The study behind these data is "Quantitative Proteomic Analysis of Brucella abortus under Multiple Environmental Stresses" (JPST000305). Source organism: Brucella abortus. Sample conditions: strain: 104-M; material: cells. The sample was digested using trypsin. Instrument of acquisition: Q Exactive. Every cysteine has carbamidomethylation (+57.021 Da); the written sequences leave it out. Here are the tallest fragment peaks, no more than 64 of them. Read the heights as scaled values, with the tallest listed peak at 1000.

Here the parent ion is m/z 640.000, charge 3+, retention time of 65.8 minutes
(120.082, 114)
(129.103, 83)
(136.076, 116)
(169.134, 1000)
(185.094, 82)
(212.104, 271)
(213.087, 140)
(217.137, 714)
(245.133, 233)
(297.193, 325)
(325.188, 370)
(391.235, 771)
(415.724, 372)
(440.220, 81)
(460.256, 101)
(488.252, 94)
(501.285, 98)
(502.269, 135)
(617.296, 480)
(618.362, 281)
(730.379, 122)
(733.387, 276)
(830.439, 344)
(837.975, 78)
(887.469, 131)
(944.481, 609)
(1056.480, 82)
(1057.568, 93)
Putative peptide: LMPGGIYELGGPDVQPFK
Match confidence: high
PTMs: none
Calculated monoisotopic mass: 1916.9706 Da
Explained intensity: 76%
Bonds covered: 8 of 17
Species: Brucella abortus
Neutral mass: 1916.978 Da
Fragment annotation: 391.235 y3 | 217.137 a2 | 944.481 y9 | 617.296 internal-PGGIYE | 415.724 y7²⁺ | 325.188 internal-VQP | 830.439 y7 | 618.362 y5 | 733.387 y6 | 212.104 internal-PGG | 245.133 b2 | 213.087 internal-PD | 502.269 y4-NH3 | 887.469 y8 | 136.076 immonium Y | 120.082 immonium F | 501.285 y4-H2O | 488.252 internal-PGGIY | 1057.568 y10 | 129.103 y1-H2O | 185.094 internal-PD-CO